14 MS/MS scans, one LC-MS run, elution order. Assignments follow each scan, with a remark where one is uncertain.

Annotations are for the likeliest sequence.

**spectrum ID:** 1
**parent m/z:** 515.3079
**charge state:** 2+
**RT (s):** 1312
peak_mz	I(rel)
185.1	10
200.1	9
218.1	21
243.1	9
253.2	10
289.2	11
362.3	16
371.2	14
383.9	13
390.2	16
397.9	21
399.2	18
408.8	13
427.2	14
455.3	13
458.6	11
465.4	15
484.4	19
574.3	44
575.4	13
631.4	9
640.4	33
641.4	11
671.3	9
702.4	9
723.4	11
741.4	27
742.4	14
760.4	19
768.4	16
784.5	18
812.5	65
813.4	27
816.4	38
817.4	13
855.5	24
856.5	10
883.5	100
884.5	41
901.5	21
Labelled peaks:
- 883.5: b8
- 812.5: b7
- 884.5: b8 isotope
- 640.4: b5
- 741.4: b6
- 813.4: b7 isotope
- 855.5: a8
- 218.1: y2
- 760.4: y7
- 484.4: a4
- 399.2: b3
- 784.5: a7
- 390.2: y4
- 371.2: a3
- 723.4: b6-H2O
- 289.2: y3
- 641.4: b5 isotope
- 253.2: b2-NH3
- 631.4: y6
- 200.1: y2-H2O
Sequences that fit:
1. IREIQTAAK | near certain
Modifications: none
Organism: Mesomycoplasma hyopneumoniae
Precursor neutral mass: 1028.601 Da

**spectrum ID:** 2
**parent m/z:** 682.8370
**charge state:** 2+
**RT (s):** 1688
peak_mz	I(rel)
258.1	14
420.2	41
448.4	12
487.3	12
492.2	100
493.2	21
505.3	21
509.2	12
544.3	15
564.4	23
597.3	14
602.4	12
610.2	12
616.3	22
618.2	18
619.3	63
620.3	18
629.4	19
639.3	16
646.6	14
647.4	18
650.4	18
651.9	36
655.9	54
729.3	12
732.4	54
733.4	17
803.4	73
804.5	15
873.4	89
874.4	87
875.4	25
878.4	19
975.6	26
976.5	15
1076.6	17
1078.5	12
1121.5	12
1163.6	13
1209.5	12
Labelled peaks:
- 874.4: y8
- 803.4: y7
- 619.3: y5
- 732.4: y6
- 975.6: y9
- 875.4: y8 isotope
- 616.3: b7-NH3
- 505.3: y4
- 620.3: y5 isotope
- 1076.6: y10
- 733.4: y6 isotope
- 639.3: y12++
- 804.5: y7 isotope
- 976.5: y9 isotope
- 258.1: y2-H2O
- 1163.6: y11
- 729.3: b8-NH3
Sequences that fit:
1. SNSTTAALNQTEK | near certain
Modifications: none
Organism: Mesomycoplasma hyopneumoniae
Precursor neutral mass: 1363.659 Da

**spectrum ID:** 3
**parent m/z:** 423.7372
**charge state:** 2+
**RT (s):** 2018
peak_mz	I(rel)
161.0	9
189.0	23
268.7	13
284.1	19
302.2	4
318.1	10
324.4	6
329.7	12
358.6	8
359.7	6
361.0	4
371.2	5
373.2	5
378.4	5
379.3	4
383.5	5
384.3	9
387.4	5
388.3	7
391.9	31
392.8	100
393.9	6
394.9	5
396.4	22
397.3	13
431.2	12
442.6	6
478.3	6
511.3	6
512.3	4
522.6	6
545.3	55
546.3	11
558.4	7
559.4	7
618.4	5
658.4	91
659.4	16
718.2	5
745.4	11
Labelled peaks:
- 658.4: y6
- 545.3: y5
- 189.0: b2
- 284.1: b3-H2O
- 659.4: y6 isotope
- 431.2: y4
- 329.7: y6++
- 546.3: y5 isotope
- 745.4: y7
- 318.1: y3
- 161.0: a2
- 511.3: b5-H2O
- 373.2: y7++
- 302.2: b3
Sequences that fit:
1. TSLNLNGK | very likely
Modifications: none
Organism: Mesomycoplasma hyopneumoniae
Precursor neutral mass: 845.460 Da

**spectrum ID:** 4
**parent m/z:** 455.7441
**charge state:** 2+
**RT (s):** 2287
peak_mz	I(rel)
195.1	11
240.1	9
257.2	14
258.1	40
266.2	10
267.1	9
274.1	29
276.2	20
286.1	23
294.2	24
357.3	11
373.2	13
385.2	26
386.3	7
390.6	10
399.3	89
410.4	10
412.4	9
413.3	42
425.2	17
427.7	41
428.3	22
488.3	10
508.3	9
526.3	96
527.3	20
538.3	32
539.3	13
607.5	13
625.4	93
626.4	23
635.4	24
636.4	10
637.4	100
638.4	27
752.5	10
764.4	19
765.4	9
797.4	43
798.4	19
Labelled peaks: no ion series assigned
Sequences that fit: none found
Precursor neutral mass: 909.474 Da

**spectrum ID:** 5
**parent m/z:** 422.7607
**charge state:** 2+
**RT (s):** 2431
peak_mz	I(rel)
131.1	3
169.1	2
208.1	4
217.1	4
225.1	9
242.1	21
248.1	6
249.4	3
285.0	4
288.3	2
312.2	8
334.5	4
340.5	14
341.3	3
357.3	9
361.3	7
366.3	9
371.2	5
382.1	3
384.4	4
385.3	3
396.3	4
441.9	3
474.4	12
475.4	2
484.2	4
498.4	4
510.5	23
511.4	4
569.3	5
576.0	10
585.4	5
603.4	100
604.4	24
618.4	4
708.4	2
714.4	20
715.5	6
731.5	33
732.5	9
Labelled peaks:
- 603.4: y5
- 731.5: y6
- 604.4: y5 isotope
- 242.1: b2
- 714.4: y6-NH3
- 474.4: y4
- 225.1: b2-NH3
- 732.5: y6 isotope
- 357.3: y6-H2O++
- 366.3: y6++
- 361.3: y3
- 715.5: y6-NH3 isotope
- 248.1: y2
- 585.4: y5-H2O
- 569.3: a5
- 371.2: b3
- 484.2: b4
- 475.4: y4 isotope
Sequences that fit:
1. IQELITK | very likely
Modifications: none
Organism: Mesomycoplasma hyopneumoniae
Precursor neutral mass: 843.507 Da

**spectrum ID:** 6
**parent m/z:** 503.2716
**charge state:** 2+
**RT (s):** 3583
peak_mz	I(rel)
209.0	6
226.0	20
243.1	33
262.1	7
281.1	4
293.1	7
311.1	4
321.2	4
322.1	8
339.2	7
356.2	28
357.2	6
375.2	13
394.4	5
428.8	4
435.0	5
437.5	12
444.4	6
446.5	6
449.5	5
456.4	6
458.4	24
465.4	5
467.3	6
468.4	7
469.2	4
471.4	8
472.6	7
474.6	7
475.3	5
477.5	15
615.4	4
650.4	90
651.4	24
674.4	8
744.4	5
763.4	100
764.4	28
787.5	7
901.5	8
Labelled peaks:
- 763.4: y6
- 650.4: y5
- 243.1: b2
- 764.4: y6 isotope
- 356.2: b3
- 651.4: y5 isotope
- 226.0: b2-NH3
- 375.2: y3
- 437.5: y7-H2O++
- 262.1: y2
- 339.2: b3-NH3
- 744.4: b6
- 475.3: a4
Sequences that fit:
1. NQIFQLDK | very likely
Modifications: none
Organism: Mesomycoplasma hyopneumoniae
Precursor neutral mass: 1004.529 Da

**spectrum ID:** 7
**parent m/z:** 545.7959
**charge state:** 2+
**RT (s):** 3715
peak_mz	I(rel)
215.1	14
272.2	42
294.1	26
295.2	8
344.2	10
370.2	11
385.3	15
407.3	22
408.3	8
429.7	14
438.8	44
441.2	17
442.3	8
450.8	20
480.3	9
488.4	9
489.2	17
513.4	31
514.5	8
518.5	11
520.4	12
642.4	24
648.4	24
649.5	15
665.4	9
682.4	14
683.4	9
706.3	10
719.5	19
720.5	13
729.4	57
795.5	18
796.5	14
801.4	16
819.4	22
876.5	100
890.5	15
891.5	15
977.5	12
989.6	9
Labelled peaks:
- 876.5: y7
- 729.4: y6
- 438.8: y7++
- 272.2: y2
- 513.4: y4
- 642.4: y5
- 819.4: b7
- 489.2: y8++
- 801.4: b7-H2O
- 385.3: y3
- 215.1: b2
- 977.5: y8
- 344.2: b3-H2O
- 706.3: b6
- 514.5: y4 isotope
Sequences that fit:
1. ITFSEQIPR | very likely
Modifications: none
Organism: Mesomycoplasma hyopneumoniae
Precursor neutral mass: 1089.577 Da

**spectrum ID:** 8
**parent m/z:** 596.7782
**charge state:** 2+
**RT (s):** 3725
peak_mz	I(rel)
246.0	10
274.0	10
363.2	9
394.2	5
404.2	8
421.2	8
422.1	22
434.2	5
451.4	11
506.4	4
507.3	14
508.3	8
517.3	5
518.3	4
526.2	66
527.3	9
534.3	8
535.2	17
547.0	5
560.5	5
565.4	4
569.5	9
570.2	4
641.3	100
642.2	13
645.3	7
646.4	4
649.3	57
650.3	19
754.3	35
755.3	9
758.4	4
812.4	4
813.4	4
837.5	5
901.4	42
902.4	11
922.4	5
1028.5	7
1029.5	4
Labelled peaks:
- 641.3: y5
- 526.2: y4
- 649.3: b5-H2O
- 901.4: y7
- 754.3: y6
- 422.1: b3-NH3
- 535.2: b4-NH3
- 642.2: y5 isotope
- 451.4: y7++
- 902.4: y7 isotope
- 274.0: b2-H2O
- 755.3: y6 isotope
- 363.2: y3
- 527.3: y4 isotope
- 534.3: b4-H2O
- 421.2: b3-H2O
- 1028.5: b8-H2O
- 813.4: b6-NH3
- 812.4: b6-H2O
Sequences that fit:
1. QYFIDYSEK | near certain
Modifications: none
Organism: Mesomycoplasma hyopneumoniae
Precursor neutral mass: 1191.542 Da

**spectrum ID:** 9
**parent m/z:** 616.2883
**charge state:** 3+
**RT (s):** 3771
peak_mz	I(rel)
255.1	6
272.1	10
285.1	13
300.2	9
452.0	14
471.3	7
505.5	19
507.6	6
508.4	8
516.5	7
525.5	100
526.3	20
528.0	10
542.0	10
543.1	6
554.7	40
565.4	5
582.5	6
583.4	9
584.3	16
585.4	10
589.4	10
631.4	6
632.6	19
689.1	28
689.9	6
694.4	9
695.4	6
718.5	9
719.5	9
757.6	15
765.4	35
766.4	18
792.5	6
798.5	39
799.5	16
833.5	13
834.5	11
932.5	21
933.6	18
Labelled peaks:
- 525.5: y9++
- 554.7: y14+++
- 798.5: b7
- 765.4: y7
- 689.1: y12++
- 632.6: y11++
- 505.5: y13+++
- 766.4: y7 isotope
- 799.5: b7 isotope
- 584.3: b5
- 757.6: y13++
- 452.0: y8++
- 542.0: b9++
- 694.4: y6
- 471.3: b4
- 516.5: y9-H2O++
- 565.4: y5
Sequences that fit:
1. ADFHIVDFHAETTSEK | very likely
Modifications: none
Organism: Mesomycoplasma hyopneumoniae
Precursor neutral mass: 1845.843 Da

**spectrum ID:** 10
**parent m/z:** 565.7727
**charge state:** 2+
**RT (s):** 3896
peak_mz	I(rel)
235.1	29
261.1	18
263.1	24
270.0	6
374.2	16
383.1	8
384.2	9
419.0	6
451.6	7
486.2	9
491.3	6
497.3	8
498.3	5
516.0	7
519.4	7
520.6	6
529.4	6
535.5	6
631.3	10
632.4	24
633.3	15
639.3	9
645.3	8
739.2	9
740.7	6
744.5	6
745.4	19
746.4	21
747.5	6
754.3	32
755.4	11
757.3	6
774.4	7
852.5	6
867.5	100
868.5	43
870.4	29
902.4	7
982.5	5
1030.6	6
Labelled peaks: no ion series assigned
Sequences that fit: no reliable match
Precursor neutral mass: 1129.531 Da

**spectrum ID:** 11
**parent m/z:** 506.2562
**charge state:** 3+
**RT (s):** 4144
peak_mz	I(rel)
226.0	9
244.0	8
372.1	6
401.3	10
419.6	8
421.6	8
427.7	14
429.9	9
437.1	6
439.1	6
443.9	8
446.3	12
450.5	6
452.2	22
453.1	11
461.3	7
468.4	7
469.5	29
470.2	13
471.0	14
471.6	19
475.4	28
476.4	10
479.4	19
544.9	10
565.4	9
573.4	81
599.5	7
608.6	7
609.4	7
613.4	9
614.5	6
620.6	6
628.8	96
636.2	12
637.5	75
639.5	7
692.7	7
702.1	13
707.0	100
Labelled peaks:
- 573.4: y11++
- 637.5: y12++
- 452.2: y4
- 479.4: y9++
- 702.1: y13++
- 636.2: y6
- 544.9: y10++
- 565.4: y5
- 226.0: b2-H2O
- 244.0: b2
- 443.9: y8++
- 372.1: b3
Sequences that fit:
1. NEQGMAHLALGFTK | very likely
Modifications: none
Organism: Mesomycoplasma hyopneumoniae
Precursor neutral mass: 1515.747 Da

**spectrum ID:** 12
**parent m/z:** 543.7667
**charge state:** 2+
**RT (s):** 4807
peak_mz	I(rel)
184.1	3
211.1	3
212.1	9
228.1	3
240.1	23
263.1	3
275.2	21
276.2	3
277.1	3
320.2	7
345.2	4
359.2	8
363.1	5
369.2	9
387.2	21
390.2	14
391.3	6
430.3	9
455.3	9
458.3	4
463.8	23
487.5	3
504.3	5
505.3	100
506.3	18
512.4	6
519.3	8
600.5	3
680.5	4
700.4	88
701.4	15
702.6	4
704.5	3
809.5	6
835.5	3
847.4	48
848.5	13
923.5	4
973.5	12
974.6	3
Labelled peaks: no ion series assigned
Sequences that fit: no peptide assigned
Precursor neutral mass: 1085.519 Da

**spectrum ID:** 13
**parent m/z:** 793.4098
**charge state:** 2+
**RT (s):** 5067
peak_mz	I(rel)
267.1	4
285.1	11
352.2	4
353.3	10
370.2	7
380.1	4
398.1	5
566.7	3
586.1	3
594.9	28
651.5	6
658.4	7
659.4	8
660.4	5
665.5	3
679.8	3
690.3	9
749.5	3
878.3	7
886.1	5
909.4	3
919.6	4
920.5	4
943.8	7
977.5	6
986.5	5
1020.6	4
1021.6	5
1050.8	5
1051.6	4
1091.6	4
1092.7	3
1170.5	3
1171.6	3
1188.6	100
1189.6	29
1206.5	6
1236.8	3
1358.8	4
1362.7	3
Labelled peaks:
- 1188.6: y10
- 1189.6: y10 isotope
- 594.9: y10++
- 285.1: b3
- 690.3: y6
- 878.3: b8-H2O
- 370.2: a4
- 651.5: y11++
- 977.5: y8
- 398.1: b4
- 1358.8: y12
- 1091.6: y9
- 267.1: b3-H2O
- 380.1: b4-H2O
- 1171.6: y10-NH3
- 1092.7: y9 isotope
- 1170.5: y10-H2O
- 679.8: y12++
Sequences that fit:
1. LNGLPNWTWQTAGK | very likely
Modifications: none
Organism: Mesomycoplasma hyopneumoniae
Precursor neutral mass: 1584.805 Da

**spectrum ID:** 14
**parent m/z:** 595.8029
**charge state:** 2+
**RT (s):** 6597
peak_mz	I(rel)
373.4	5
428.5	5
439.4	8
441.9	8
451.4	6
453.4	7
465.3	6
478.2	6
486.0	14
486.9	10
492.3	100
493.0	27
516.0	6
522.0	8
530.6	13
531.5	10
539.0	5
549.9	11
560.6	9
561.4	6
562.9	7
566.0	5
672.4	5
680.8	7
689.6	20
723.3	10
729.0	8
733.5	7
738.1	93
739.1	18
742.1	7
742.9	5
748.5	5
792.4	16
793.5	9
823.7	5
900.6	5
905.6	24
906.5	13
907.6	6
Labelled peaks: no ion series assigned
Sequences that fit: unknown
Precursor neutral mass: 1189.591 Da

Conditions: The study covers Mesomycoplasma hyopneumoniae 232 and Mycoplasma feriruminatoris. Sample details: strain: 232; material: cells; medium: Hayflick medium without glucose with 0.5% sodium pyruvate; time: 48 h growth. The protein sample was treated with trypsin for digestion. Instrument and fragmentation method: LTQ Orbitrap Velos, CID. Fragment m/z values are accurate only to about 0.5.